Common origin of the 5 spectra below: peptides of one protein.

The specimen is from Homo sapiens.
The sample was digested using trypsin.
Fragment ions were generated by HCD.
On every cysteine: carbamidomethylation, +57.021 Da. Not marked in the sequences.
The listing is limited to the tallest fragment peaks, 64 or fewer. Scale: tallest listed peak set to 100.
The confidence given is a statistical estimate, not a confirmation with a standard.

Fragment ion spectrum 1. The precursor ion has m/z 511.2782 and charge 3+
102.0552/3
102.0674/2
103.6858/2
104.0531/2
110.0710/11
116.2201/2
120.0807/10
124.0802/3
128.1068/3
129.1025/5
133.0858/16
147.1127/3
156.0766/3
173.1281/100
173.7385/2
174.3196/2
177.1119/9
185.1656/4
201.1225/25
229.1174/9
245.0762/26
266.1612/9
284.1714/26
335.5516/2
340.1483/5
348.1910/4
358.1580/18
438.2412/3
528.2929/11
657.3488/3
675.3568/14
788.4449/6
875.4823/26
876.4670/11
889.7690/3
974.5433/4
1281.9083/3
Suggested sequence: SLEDLVSLFMIHK
Conf.: 0.99
Peak identities:
ion	m/z
imm(E)	102.0552
imm(M)	104.0531
imm(H)	110.0710
imm(F)	120.0807
y1-H2O	129.1025
y1	147.1127
a2	173.1281
b2	201.1225
DL internal	229.1174
ED internal	245.0762
y2-H2O	266.1612
y2	284.1714
LED-H2O internal	340.1483
SLF internal	348.1910
LED internal	358.1580
y7^2	438.2412
y4	528.2929
b6	657.3488
y5	675.3568
y6	788.4449
y7	875.4823
y8	974.5433

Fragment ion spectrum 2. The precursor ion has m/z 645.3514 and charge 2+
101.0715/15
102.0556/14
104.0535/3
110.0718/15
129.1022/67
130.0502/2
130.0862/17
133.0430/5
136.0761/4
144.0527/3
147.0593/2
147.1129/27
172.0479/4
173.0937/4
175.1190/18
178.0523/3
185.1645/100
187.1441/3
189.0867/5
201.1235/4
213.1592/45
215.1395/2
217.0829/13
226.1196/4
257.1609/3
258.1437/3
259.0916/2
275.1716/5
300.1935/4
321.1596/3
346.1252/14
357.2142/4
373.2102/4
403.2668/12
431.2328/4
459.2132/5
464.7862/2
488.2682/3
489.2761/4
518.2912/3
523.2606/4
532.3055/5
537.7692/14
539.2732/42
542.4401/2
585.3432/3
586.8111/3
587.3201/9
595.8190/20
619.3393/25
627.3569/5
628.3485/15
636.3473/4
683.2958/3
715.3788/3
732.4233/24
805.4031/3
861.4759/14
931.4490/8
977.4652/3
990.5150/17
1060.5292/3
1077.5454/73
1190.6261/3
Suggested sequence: VLSEEISEKQK
Conf.: 0.99
Peak identities:
ion	m/z
imm(Q)	101.0715
imm(E)	102.0556
y1-H2O	129.1022
y1-NH3	130.0862
y1	147.1129
a2	185.1645
SE-CO internal	189.0867
LS internal	201.1235
b2	213.1592
SE internal	217.0829
y2-H2O	257.1609
y2-NH3	258.1437
EE internal	259.0916
y2	275.1716
b3	300.1935
SEE internal	346.1252
y3	403.2668
y7^2	431.2328
y4	532.3055
y9^2	539.2732
y10-H2O^2	586.8111
y10^2	595.8190
y5	619.3393
precursor-H2O^2	636.3473
y6	732.4233
y7	861.4759
y8	990.5150
y9-NH3	1060.5292
y9	1077.5454
y10	1190.6261

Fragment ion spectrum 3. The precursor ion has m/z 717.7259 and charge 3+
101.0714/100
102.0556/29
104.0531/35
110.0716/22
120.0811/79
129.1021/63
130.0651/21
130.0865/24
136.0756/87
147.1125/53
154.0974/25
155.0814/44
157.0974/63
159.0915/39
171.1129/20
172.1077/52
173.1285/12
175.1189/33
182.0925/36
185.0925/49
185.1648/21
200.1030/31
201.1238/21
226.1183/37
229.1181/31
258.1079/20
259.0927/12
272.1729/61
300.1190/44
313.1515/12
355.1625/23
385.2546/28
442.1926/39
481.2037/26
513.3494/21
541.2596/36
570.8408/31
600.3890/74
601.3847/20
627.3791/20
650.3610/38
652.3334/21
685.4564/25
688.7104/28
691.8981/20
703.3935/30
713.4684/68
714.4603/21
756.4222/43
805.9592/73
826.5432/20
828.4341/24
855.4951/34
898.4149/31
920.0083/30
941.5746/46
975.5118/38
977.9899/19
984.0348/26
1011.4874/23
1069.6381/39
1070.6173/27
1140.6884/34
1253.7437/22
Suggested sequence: SPQEVVEELAQDILSKLPR
Conf.: 0.99
Peak identities:
ion	m/z
imm(Q)	101.0714
imm(E)	102.0556
a2	157.0974
AQ-CO internal	172.1077
LS-CO internal	173.1285
y1	175.1189
b2	185.0925
AQ internal	200.1030
LS internal	201.1238
PQ internal	226.1183
EV internal	229.1181
QE internal	258.1079
EE internal	259.0927
y2	272.1729
b3	313.1515
PQE internal	355.1625
y3	385.2546
b4	442.1926
y4	513.3494
b5	541.2596
y10^2	570.8408
y5	600.3890
y11^2	627.3791
y18^3	688.7104
y12^2	691.8981
y6	713.4684
y13^2	756.4222
y14^2	805.9592
y7	826.5432
y15^2	855.4951
b8	898.4149
y16^2	920.0083
y8	941.5746
y17-NH3^2	975.5118
y17^2	984.0348
b9	1011.4874
y9	1069.6381
y10	1140.6884
y11	1253.7437

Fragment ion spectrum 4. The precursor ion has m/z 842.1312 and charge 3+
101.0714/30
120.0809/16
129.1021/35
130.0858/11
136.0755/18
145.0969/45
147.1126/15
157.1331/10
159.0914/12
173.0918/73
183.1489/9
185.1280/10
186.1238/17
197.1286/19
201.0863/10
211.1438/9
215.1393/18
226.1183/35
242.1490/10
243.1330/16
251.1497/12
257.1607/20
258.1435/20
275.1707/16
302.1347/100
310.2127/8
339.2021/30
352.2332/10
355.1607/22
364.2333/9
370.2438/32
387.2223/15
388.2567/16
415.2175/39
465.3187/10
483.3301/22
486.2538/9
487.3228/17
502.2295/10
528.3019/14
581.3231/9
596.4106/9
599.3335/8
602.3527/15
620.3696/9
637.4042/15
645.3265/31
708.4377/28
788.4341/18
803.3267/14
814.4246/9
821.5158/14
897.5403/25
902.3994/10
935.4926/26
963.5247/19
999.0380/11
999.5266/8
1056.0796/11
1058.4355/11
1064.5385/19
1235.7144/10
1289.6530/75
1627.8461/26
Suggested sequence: TAEILAGKLPLQPQEFWDVIQK
Conf.: 0.99
Peak identities:
ion	m/z
imm(Q)	101.0714
imm(F)	120.0809
y1-H2O	129.1021
y1-NH3	130.0858
a2	145.0969
y1	147.1126
LA-CO internal	157.1331
imm(W)	159.0914
b2	173.0918
LP-CO internal	183.1489
LA internal	185.1280
GK internal	186.1238
AE internal	201.0863
LP internal	211.1438
EI-CO internal	215.1393
QP internal	226.1183
LQ internal	242.1490
EI internal	243.1330
y2-H2O	257.1607
y2-NH3	258.1435
y2	275.1707
b3	302.1347
PLQ internal	339.2021
PQE internal	355.1607
y3-H2O	370.2438
a4	387.2223
y3	388.2567
b4	415.2175
y4	487.3228
PQEF internal	502.2295
b5	528.3019
b6-H2O	581.3231
b6	599.3335
y5	602.3527
y10^2	645.3265
y6	788.4341
y13^2	814.4246
b9	897.5403
y7	935.4926
y16^2	963.5247
y17^2	999.0380
y8	1064.5385
y10	1289.6530
y13	1627.8461

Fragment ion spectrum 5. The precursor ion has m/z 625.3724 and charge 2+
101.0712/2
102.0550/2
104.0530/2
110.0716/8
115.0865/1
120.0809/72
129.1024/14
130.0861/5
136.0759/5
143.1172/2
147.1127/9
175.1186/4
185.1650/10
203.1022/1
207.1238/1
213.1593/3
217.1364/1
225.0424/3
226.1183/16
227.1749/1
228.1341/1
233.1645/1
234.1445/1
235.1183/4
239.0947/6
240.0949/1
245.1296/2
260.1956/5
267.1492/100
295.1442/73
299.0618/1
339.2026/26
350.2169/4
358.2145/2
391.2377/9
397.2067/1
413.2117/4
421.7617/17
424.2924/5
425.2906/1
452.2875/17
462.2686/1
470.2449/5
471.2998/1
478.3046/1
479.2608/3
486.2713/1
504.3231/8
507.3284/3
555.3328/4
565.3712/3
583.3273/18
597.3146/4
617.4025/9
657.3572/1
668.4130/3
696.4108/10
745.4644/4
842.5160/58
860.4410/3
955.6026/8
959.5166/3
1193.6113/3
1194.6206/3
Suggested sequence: FFIPQLIMIK
Conf.: 0.99
Peak identities:
ion	m/z
imm(Q)	101.0712
imm(M)	104.0530
imm(F)	120.0809
y1-H2O	129.1024
y1-NH3	130.0861
y1	147.1127
IM-CO internal	217.1364
PQ internal	226.1183
LI internal	227.1749
IM internal	245.1296
y2	260.1956
a2	267.1492
b2	295.1442
IPQ internal	339.2026
FIP internal	358.2145
y3	391.2377
y7^2	421.7617
IPQL internal	452.2875
LIMI internal	471.2998
y8^2	478.3046
FIPQ internal	486.2713
y4	504.3231
PQLIM internal	583.3273
y5	617.4025
PQLIMI internal	696.4108
y6	745.4644
y7	842.5160
y8	955.6026

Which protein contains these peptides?
Dynein axonemal heavy chain 3 (DNAH3, Q8TD57).